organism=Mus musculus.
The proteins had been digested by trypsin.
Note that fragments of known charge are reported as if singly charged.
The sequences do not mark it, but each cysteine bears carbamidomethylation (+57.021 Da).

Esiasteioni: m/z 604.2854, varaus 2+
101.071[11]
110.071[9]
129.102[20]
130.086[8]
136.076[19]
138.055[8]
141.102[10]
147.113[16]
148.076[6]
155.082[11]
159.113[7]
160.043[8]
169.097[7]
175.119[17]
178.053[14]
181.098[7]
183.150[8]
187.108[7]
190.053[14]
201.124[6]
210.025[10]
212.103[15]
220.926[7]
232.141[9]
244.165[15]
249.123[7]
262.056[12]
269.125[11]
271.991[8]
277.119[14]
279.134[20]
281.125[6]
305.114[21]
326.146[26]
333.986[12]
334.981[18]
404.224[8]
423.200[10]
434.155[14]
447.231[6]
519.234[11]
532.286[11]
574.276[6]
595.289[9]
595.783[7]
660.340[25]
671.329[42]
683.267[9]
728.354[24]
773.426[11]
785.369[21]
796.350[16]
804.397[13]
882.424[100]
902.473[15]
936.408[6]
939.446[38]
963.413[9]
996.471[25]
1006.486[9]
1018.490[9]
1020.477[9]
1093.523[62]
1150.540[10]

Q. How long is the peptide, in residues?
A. The peptide is 15 residues long.

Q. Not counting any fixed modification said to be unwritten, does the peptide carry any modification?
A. No modification to report.

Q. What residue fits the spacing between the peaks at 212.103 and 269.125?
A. It works out to 57.022, which fits glycine (G) (residue mass 57.021).

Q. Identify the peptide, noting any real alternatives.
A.
  GGPGGPGGPGGPMGR	very strong, 99%

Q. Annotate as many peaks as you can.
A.
- 155.082: int(GP)
- 175.119: y1
- 212.103: b3
- 232.141: y2
- 269.125: b4
- 326.146: b5
- 423.200: b6
- 519.234: b8-H2O
- 574.276: y6
- 671.329: y7
- 728.354: y8
- 785.369: y9
- 882.424: y10
- 939.446: y11
- 996.471: y12
- 1093.523: y13
- 1150.540: y14